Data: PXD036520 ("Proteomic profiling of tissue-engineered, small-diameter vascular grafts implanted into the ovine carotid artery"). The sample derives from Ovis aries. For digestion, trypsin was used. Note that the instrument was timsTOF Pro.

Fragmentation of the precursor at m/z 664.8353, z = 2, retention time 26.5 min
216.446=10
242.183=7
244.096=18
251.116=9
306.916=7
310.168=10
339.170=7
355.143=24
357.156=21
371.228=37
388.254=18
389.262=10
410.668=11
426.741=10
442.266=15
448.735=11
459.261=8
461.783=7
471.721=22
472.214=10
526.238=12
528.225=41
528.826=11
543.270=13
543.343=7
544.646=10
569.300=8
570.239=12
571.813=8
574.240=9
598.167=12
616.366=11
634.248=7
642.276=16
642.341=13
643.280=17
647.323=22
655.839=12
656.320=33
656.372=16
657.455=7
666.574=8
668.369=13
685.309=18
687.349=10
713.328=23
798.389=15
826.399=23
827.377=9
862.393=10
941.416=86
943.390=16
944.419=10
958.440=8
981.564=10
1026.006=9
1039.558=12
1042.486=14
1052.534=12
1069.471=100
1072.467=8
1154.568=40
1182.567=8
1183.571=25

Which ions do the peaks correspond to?
251.116 = b2-NH3, 357.156 = b6++, 371.228 = y3-NH3, 388.254 = y3, 526.238 = b9-H2O++, 528.225 = b4, 616.366 = y5, 642.276 = b5, 655.839 = parent-H2O++, 656.320 = parent-NH3++, 798.389 = a7, 826.399 = b7, 941.416 = b8, 1069.471 = b9, 1154.568 = a10, 1182.567 = b10

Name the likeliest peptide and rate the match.
1. [Gln->pyro-Glu]-QRMENALDQLK (confidence 0.99)

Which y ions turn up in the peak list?
y3 and y5.